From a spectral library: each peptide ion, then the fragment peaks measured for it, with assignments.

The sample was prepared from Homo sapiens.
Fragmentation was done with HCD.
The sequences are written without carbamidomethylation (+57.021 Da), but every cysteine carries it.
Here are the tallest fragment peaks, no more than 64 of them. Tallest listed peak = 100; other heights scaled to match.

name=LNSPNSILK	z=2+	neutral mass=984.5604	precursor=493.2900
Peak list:
120.081, 2
129.095, 2
129.103, 20 = y1-18
130.087, 10 = y1-17
136.076, 2
141.103, 2
143.119, 2
147.113, 21 = y1
169.097, 2
171.150, 2
174.088, 2 = NS-28 internal
183.114, 21
186.124, 4
200.140, 6 = a2
202.082, 3 = NS internal
207.025, 2
211.108, 34 = b2-17
211.125, 2
228.135, 60 = b2
257.064, 7
259.070, 3
260.197, 15 = y2
270.146, 2
280.131, 3
281.126, 6
285.216, 1
294.183, 13
297.157, 6 = b3-18
298.141, 8 = b3-17
315.167, 15 = b3
332.626, 1
348.905, 1
357.609, 2
370.716, 2 = y7-18^2
371.223, 2
373.284, 2 = y3
394.207, 2 = b4-18
398.332, 2
424.198, 2
457.819, 10
460.317, 10 = y4
475.829, 17
481.245, 3
499.249, 2
514.814, 1
522.296, 2
557.331, 2 = y5-17
574.356, 7 = y5
594.339, 2
612.336, 3
626.306, 2
654.396, 2
669.400, 2
671.411, 57 = y6
692.333, 7
740.431, 18 = y7-18
758.443, 100 = y7
773.422, 2
800.375, 5
801.393, 6
838.429, 2
854.477, 6 = y8-18
855.463, 13 = y8-17
872.492, 24 = y8
How sure: very high, 99%

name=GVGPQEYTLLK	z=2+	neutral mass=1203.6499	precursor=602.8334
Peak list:
120.081, 14
127.087, 36 = GP-28 internal
129.103, 100 = a2
130.087, 21 = y1-17
136.076, 36 = Y immonium
147.114, 52 = y1
155.082, 29 = GP internal
157.098, 30 = b2
166.966, 4
172.109, 4
173.129, 16
175.120, 17
185.165, 10
210.009, 5
214.120, 12 = b3
226.120, 12 = PQ internal
258.110, 10 = QE internal
260.199, 25 = y2
274.014, 4
283.141, 12 = GPQ internal
284.010, 11
306.992, 12
355.163, 5 = PQE internal
367.047, 10
373.282, 12 = y3
384.191, 6
412.183, 11 = GPQE internal
438.748, 12 = y7-18^2
472.281, 4
474.331, 28 = y4
487.763, 12 = y8-17^2
496.279, 98 = y8^2
496.352, 5
496.992, 5
515.785, 6 = y9-18^2
516.278, 19 = y9-17^2
523.265, 27
524.791, 52 = y9^2
572.343, 5
585.322, 5
593.830, 40 = parent-18^2
620.851, 5
622.337, 13
637.395, 37 = y5
654.324, 6
664.351, 4
693.371, 14
722.377, 12
748.419, 5
748.887, 4
766.437, 70 = y6
771.374, 4
789.380, 6
803.412, 5
803.905, 14
835.454, 6
840.434, 20
850.371, 12
877.470, 37 = y7-17
894.497, 58 = y7
902.464, 5
991.549, 27 = y8
1040.548, 5 = b10-18
1048.574, 69 = y9
How sure: very high, 99%

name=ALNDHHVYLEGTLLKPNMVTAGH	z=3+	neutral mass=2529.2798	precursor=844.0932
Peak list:
120.081, 14
129.102, 100
131.118, 13
136.076, 8 = Y immonium
147.113, 8
156.077, 71 = y1
157.134, 12 = a2
175.119, 14
195.088, 9 = y2-18
212.103, 18 = PN internal
213.098, 41 = y2
225.123, 10
228.171, 14
233.165, 23
240.134, 9
242.150, 24
242.186, 12 = LK internal
246.181, 8
261.160, 39
284.135, 20 = y3
288.203, 21
343.144, 24 = PNM internal
385.183, 34 = y4
397.185, 7
442.210, 12 = PNMV internal
475.728, 11 = b8^2
477.745, 7 = y9^2
484.251, 9 = y5
523.262, 13 = b9-18^2
532.269, 12 = b9^2
551.257, 13 = b5
596.791, 13 = b10^2
597.293, 15 = b10^2 iso1
615.295, 12 = y6
625.302, 13 = b11^2
625.803, 13 = b11^2 iso1
633.321, 17
660.321, 11 = a6
666.352, 14
666.818, 32 = b12-18^2
667.321, 35 = b12-18^2 iso1
671.315, 7
675.825, 10 = b12^2
676.328, 13 = b12^2 iso1
688.316, 26 = b6
755.441, 20
787.384, 33 = b7
789.411, 7
796.384, 41
826.388, 58 = y8
846.409, 11
902.509, 11
909.468, 23
936.482, 10
950.448, 17 = b8
954.482, 11 = y9
1023.511, 39
1063.533, 12 = b9
1113.561, 9
1151.606, 15
1192.574, 8 = b10
1203.601, 25
1331.696, 7
1332.633, 10 = b12-18
How sure: high, 90%